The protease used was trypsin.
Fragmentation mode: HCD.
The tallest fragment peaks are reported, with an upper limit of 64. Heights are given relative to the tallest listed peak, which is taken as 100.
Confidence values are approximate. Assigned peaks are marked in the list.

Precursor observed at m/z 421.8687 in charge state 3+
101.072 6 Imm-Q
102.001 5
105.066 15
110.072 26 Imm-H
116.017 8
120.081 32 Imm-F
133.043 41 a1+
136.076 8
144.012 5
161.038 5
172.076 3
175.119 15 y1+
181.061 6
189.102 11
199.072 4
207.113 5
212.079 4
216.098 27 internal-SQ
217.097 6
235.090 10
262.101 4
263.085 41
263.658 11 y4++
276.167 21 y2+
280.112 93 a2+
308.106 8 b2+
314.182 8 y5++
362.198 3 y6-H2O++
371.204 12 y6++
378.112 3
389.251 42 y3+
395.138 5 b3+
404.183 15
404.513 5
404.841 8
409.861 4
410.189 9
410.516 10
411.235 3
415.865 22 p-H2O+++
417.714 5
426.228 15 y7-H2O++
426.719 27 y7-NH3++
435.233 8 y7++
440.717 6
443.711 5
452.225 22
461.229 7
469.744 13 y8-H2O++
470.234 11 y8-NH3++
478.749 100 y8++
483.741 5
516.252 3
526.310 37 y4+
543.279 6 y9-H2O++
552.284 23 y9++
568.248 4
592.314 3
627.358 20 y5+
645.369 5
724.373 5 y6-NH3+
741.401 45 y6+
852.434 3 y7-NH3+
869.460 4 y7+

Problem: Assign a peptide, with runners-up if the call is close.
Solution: C(+57.02)FSQNTHLTR (prob. 99%)

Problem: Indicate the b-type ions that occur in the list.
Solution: b2 and b3.